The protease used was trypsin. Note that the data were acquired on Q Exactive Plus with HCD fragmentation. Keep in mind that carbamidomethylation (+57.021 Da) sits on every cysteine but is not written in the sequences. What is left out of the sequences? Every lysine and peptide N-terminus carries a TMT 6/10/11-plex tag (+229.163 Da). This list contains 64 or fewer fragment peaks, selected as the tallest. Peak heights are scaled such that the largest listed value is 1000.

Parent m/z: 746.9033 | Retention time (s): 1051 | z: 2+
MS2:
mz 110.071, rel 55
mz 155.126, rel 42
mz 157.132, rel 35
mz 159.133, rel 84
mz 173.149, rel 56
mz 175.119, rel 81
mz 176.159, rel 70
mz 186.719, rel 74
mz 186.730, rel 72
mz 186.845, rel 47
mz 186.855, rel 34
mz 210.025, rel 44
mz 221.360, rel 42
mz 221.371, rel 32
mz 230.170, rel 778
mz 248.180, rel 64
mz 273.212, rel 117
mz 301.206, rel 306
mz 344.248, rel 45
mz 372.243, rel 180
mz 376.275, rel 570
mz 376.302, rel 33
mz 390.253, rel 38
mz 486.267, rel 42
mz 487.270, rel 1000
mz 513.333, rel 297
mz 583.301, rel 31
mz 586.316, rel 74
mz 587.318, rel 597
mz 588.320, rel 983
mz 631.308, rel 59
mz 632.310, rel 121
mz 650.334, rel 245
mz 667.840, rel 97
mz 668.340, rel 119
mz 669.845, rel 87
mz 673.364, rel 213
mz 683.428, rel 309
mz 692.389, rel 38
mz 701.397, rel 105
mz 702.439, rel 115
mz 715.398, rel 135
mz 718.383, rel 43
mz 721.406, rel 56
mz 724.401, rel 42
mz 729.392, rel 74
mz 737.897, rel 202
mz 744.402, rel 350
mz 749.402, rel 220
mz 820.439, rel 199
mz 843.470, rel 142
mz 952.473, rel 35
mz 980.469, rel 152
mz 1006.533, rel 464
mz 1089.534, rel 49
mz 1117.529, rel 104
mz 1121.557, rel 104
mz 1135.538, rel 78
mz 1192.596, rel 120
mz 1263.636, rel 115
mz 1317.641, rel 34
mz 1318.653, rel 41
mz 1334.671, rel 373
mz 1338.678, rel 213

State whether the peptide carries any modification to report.
The answer is no.

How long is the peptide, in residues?
Number of residues: 9.

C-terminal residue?
K, lysine.

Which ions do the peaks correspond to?
m/z 376.28: y1
m/z 513.33: y2
m/z 673.36: y3
m/z 744.40: y4
m/z 843.47: y5
m/z 1006.53: y6
m/z 1121.56: y7
m/z 1192.60: y8
m/z 301.21: b1
m/z 372.24: b2
m/z 487.27: b3
m/z 650.33: b4
m/z 749.40: b5
m/z 820.44: b6
m/z 980.47: b7
m/z 1117.53: b8
m/z 273.21: a1
m/z 344.25: a2
m/z 721.41: a5
m/z 952.47: a7
m/z 1089.53: a8
m/z 737.90: parent-H2O 2+
m/z 110.07: imm. H
m/z 230.17: tag ion

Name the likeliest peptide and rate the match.
1. AADYVACHK	0.99

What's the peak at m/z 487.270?
m/z 487.270 is identified as b3, representing the first 3 residues (AAD), charge 1+.